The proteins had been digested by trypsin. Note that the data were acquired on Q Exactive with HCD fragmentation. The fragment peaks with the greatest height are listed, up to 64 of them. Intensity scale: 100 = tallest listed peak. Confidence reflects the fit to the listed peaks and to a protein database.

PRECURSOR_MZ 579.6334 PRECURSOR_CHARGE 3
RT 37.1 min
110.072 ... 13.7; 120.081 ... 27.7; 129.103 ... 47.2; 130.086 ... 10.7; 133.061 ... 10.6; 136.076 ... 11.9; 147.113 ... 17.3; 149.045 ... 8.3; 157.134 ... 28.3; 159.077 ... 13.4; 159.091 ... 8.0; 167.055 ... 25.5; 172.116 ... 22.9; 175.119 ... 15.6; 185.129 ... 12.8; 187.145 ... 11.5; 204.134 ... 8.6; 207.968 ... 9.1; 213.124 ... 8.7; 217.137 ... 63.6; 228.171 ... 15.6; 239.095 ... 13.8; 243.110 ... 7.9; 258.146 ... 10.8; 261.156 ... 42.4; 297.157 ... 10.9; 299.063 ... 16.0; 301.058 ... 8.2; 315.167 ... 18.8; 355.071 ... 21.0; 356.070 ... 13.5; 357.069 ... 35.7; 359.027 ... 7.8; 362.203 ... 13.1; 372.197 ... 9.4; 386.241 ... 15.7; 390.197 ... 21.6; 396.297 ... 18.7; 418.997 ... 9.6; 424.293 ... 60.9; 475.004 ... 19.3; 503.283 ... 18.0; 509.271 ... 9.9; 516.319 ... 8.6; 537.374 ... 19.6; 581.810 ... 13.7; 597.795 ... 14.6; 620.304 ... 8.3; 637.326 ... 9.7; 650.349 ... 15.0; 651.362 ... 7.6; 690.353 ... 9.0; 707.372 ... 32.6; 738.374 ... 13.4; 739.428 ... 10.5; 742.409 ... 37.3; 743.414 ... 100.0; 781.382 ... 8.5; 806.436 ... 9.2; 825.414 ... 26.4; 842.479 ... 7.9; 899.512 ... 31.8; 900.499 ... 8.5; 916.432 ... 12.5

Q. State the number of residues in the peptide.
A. The peptide has 16 residues.

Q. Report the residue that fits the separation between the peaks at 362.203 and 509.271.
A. The residue mass of phenylalanine (F) is 147.068, which matches the gap of 147.068.

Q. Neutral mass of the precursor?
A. Neutral mass = 3 × (m/z − 1.00728) = 1735.878 Da.

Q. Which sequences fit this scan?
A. ALNQEAATLSTQFTNK (prob. 99%)

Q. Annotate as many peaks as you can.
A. 120.081 -> Imm-F | 129.103 -> y1-H2O | 130.086 -> y1-NH3 | 147.113 -> y1 | 157.134 -> a2 | 185.129 -> b2 | 261.156 -> y2 | 362.203 -> y3 | 509.271 -> y4 | 620.304 -> y5-NH3 | 637.326 -> y5 | 738.374 -> y6 | 781.382 -> b8-H2O | 825.414 -> y7

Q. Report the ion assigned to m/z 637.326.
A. What appears at m/z 637.326 is y5, namely the last 5 residues (QFTNK), charge 1+.

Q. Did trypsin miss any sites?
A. Count: 0.

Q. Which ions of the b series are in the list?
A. b2.